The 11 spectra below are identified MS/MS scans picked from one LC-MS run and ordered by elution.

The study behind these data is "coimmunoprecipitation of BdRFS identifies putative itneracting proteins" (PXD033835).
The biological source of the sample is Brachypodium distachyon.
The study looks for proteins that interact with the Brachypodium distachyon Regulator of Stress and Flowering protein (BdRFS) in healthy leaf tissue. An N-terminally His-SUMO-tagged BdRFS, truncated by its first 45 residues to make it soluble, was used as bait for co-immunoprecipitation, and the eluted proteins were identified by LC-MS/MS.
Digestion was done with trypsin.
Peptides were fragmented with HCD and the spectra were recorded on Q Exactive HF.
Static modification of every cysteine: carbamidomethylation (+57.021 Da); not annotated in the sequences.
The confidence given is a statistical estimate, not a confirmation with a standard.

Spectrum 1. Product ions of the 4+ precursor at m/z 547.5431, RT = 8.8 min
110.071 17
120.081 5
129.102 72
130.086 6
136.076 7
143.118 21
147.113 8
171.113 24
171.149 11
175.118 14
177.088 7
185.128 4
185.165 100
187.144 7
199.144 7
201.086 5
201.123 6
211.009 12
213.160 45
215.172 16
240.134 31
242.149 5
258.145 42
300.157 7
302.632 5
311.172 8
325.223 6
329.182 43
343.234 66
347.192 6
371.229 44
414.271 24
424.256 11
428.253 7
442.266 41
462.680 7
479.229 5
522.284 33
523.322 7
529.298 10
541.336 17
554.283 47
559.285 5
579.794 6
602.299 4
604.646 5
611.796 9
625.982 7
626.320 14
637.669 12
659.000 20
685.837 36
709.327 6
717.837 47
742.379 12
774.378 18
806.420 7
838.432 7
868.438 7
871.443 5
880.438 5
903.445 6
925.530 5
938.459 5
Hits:
1) IVVAEKLPDDHRHQNLM[Oxidation]R, 99%
Ion assignments: y1 (175.118), y8++ (554.283), y9++ (611.796), y11++ (717.837), y12++ (774.378), y13++ (838.432), y13+++ (559.285), y14+++ (602.299), y15++ (938.459), y15+++ (625.982), y16+++ (659.000), b2 (213.160), y8-CH4SO++ (522.284), y9-CH4SO++ (579.794), y11-CH4SO++ (685.837), y11-NH3++ (709.327), y12-CH4SO++ (742.379), b15-NH3++ (868.438), a2 (185.165), int(VAE) (300.157), int(AEK-H2O) (311.172), int(AEK) (329.182), int(EKL) (371.229), int(VAEK) (428.253), int(AEKL) (442.266), Imm-H (110.071), y15+++ iso1 (626.320)

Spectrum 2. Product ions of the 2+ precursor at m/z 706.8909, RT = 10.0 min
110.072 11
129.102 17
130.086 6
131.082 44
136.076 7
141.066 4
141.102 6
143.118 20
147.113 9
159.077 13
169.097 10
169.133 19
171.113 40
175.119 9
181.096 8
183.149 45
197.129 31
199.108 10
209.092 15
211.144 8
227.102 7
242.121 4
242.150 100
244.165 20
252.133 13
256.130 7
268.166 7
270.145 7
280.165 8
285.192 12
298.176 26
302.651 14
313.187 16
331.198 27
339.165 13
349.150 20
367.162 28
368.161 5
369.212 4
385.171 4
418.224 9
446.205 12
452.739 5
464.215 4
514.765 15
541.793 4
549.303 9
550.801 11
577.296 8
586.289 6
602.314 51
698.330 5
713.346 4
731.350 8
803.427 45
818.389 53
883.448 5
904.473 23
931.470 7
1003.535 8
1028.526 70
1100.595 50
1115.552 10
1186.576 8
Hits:
1) AVAAPVTPSSSGAVAK, 90%
Ion assignments: y1 (147.113), y9 (803.427), y10 (904.473), y10++ (452.739), y11 (1003.535), y12 (1100.595), y12++ (550.801), b2 (171.113), b3 (242.150), b4 (313.187), y1-H2O (129.102), y1-NH3 (130.086), y7-NH3 (602.314), y12-H2O++ (541.793), a2 (143.118), a4 (285.192), int(APV) (268.166), int(PVT-H2O) (280.165), int(PVT) (298.176), int(APVT) (369.212)

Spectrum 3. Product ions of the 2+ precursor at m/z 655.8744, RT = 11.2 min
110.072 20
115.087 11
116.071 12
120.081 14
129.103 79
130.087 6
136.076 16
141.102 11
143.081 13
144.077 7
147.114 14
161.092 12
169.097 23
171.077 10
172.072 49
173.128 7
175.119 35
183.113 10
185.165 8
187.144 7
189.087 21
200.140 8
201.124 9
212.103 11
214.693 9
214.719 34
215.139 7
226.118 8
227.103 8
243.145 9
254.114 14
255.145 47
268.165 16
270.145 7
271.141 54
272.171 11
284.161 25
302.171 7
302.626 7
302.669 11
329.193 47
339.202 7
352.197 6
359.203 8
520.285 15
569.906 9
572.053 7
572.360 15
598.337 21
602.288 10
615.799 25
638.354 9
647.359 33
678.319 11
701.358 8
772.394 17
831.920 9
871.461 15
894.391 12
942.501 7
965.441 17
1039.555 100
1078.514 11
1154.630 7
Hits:
1) RVGIFSQGPPPR, 85%
2) none of these, 15%
Ion assignments: y1 (175.119), y2 (272.171), y11 (1154.630), b9 (942.501), b10 (1039.555), b10++ (520.285), y2-NH3 (255.145), y3-NH3 (352.197), precursor-NH3++ (647.359), Imm-F (120.081)

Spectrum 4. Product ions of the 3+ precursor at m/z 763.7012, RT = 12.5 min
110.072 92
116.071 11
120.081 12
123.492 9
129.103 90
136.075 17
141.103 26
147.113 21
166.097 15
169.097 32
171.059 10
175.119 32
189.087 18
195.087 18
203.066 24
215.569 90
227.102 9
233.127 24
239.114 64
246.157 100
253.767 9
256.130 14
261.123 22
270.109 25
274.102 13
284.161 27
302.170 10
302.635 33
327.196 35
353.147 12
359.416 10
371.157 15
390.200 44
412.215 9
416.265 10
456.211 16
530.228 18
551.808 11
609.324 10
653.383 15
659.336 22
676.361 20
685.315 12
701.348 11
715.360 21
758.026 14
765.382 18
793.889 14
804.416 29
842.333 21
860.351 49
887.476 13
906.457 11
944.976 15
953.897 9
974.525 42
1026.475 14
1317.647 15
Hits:
1) HTAGSFSGDPDDKGIQTTLDAR, 90%
Ion assignments: y1 (175.119), y2 (246.157), y6 (676.361), y7 (804.416), y9 (974.525), y10++ (551.808), y11++ (609.324), y13++ (715.360), b2 (239.114), b9 (860.351), y6-NH3 (659.336), b9-H2O (842.333), precursor-NH3+++ (758.026), int(GDP) (270.109), int(PDDK) (456.211), Imm-H (110.072), Imm-F (120.081)

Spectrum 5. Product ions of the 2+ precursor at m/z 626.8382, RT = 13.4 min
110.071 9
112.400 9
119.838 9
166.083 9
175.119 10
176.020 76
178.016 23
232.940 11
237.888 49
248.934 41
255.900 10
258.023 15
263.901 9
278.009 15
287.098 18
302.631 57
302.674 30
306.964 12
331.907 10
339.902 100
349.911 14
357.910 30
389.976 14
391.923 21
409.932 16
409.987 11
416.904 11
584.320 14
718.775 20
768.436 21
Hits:
1) DGNVVLAPTNPR, 90%
Ion assignments: y1 (175.119), y5 (584.320), y7 (768.436), b3 (287.098)

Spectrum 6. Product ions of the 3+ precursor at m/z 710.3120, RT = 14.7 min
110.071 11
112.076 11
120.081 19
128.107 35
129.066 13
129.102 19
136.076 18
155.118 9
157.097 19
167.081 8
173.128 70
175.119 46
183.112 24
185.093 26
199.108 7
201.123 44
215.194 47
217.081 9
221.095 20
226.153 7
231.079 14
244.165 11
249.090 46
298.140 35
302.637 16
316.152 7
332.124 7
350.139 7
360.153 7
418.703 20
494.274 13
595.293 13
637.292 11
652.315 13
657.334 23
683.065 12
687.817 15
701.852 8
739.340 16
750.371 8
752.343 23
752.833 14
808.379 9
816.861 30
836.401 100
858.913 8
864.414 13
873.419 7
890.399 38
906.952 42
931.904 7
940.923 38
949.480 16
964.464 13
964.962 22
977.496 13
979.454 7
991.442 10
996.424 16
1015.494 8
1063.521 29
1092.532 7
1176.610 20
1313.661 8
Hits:
1) M[Oxidation]TTFEESERESEYGYVR, 99%
Ion assignments: y1 (175.119), y4 (494.274), y5 (657.334), y7 (873.419), y11++ (687.817), y12++ (752.343), y13++ (816.861), y14++ (890.399), y15++ (940.923), y16++ (991.442), b2 (249.090), b3 (350.139), y15-H2O++ (931.904), b2-CH4SO (185.093), b2-H2O (231.079), b3-H2O (332.124), a2 (221.095), Imm-F (120.081), Imm-Y (136.076)

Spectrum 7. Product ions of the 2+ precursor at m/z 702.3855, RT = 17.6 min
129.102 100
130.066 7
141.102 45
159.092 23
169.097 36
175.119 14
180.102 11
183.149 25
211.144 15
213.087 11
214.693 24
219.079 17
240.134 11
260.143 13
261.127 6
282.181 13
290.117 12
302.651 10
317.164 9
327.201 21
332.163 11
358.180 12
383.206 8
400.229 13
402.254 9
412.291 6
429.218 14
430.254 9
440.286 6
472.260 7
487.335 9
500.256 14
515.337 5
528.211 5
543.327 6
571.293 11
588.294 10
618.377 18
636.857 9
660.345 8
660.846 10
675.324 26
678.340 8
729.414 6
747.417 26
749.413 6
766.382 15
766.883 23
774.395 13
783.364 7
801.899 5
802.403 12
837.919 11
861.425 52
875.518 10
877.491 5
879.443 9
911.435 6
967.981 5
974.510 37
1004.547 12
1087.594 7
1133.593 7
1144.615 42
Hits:
1) MKGLLSVSGMPQR, 99%
Ion assignments: y1 (175.119), y3 (400.229), y5 (588.294), y6 (675.324), y7 (774.395), y8 (861.425), y9 (974.510), y10 (1087.594), y11 (1144.615), y12++ (636.857), b2 (260.143), b3 (317.164), b5 (543.327), y3-NH3 (383.206), a5 (515.337), int(KGLL) (412.291)

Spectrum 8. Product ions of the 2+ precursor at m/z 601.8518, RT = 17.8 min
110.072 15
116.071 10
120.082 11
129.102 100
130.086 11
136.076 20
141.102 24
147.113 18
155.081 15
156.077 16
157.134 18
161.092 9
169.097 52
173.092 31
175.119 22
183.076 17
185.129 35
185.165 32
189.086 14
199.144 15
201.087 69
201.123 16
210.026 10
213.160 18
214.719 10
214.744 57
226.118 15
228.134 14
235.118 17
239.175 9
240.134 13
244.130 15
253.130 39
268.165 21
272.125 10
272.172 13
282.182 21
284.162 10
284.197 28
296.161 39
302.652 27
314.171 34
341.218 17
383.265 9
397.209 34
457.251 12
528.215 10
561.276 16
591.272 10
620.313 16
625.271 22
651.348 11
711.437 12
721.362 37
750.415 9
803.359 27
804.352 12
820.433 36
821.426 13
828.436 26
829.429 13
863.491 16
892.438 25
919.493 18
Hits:
1) LAVVVTYGQPR, 99%
Ion assignments: y1 (175.119), y2 (272.172), y4 (457.251), y5 (620.313), y6 (721.362), y7 (820.433), y8 (919.493), b2 (185.129), b3 (284.197), b4 (383.265), a2 (157.134), Imm-Y (136.076)

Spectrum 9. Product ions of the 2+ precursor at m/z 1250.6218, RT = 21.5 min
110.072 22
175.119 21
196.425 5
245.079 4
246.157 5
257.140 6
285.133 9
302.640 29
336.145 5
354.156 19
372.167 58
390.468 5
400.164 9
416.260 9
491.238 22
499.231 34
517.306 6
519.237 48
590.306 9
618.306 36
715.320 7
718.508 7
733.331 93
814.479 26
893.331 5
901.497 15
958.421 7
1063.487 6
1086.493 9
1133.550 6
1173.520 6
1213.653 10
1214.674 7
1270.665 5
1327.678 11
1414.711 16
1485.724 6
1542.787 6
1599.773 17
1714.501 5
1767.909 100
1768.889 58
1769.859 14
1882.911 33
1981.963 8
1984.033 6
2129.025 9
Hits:
1) FSHFVDPAGGASGGPSGASPSLTGLAR, 99%
Ion assignments: y1 (175.119), y2 (246.157), y4 (416.260), y5 (517.306), y8 (814.479), y9 (901.497), y13 (1213.653), y14 (1270.665), y15 (1327.678), y16 (1414.711), y18 (1542.787), y19 (1599.773), y21 (1767.909), y22 (1882.911), y23 (1981.963), y24 (2129.025), y25++ (1133.550), b3 (372.167), b4 (519.237), b5 (618.306), b6 (733.331), b9 (958.421), b11 (1086.493), b12 (1173.520), b3-H2O (354.156), b6-H2O (715.320), a4 (491.238), a5 (590.306), int(HF-CO) (257.140), int(HF) (285.133), int(HFVD) (499.231), Imm-H (110.072)

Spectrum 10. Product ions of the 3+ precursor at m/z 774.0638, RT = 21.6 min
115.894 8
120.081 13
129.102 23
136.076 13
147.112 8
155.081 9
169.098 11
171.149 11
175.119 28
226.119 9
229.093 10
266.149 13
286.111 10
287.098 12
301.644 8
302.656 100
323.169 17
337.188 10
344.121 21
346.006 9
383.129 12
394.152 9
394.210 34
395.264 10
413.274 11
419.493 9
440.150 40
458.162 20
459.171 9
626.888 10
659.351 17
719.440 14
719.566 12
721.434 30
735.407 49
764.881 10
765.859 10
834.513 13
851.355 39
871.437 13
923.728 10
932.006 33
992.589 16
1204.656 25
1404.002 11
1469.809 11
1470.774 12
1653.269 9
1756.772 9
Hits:
1) GGGGGGDPPQAPPAPDASLGFLTKR, 90%
Ion assignments: y1 (175.119), y6 (721.434), y7 (834.513), y9 (992.589), y11 (1204.656), y14 (1469.809), y14++ (735.407), y18++ (932.006), b4 (229.093), b5 (286.111), b7 (458.162), b11 (851.355), b7-H2O (440.150), int(APP) (266.149), int(GGGD) (287.098), int(PPQ) (323.169), int(APPA) (337.188), int(PPQA) (394.210), Imm-F (120.081)

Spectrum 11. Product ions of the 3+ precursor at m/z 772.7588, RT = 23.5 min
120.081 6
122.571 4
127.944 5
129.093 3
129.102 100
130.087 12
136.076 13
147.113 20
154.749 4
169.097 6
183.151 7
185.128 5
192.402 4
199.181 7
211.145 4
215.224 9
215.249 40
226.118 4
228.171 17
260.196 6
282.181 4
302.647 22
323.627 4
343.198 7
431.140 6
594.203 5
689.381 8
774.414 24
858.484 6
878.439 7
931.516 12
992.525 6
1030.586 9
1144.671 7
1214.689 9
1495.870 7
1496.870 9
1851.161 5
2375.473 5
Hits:
1) VKDEEGYPAIALVNKATGEALK, 90%
Ion assignments: y1 (147.113), y2 (260.196), y7 (689.381), y9 (931.516), y10 (1030.586), y12 (1214.689), y15 (1495.870), y17++ (858.484), b2 (228.171), b3 (343.198), y1-H2O (129.102), y1-NH3 (130.087), b2-NH3 (211.145), int(PAI) (282.181), int(DEEG) (431.140), Imm-Y (136.076), y15 iso1 (1496.870)